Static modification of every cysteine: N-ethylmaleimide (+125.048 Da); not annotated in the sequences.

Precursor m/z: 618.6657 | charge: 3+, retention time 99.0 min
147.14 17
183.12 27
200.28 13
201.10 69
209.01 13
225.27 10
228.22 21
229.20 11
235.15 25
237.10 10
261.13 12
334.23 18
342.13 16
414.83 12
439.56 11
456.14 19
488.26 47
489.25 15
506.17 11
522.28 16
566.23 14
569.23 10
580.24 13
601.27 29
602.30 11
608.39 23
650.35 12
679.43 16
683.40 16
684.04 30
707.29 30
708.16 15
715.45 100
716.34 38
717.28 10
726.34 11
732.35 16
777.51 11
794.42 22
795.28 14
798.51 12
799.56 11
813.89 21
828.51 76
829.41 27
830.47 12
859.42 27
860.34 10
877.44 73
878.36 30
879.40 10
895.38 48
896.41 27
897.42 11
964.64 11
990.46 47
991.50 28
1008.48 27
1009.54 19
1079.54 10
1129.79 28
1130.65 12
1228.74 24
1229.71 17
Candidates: {"EVYPHVSTIINICLK": 0.99}
Modified residues: only the fixed ones
Error: -0.2 ppm
Intensity explained: 42%
Bonds covered: 8 of 14
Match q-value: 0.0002
Residues whose order the peaks leave open: E1-P4, S7-I9, C13-L14
Peaks accounted for: {"y5": 715.45, "y6": 828.51, "a2": 201.10, "y3": 488.26, "y5 iso1": 716.34, "b12 2+": 684.04, "y4": 601.27, "y9": 1129.79, "y6 iso1": 829.41, "y10": 1228.74, "b5-H2O": 608.39, "b7-H2O": 794.42, "y1": 147.14, "y10 iso1": 1229.71, "y11 2+": 683.40, "b7-H2O iso1": 795.28, "y6 2+": 414.83, "y9 iso1": 1130.65, "y4 iso1": 602.30}

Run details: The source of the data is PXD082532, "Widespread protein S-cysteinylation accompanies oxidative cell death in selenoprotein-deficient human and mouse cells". Species listed for the study: Homo sapiens and Mus musculus. Experimental condition: extract: in-gel tryptic digest. Digestion protease: trypsin. Instrument: Orbitrap Fusion Lumos; fragmentation: HCD. Fragment tolerance: 0.5 m/z.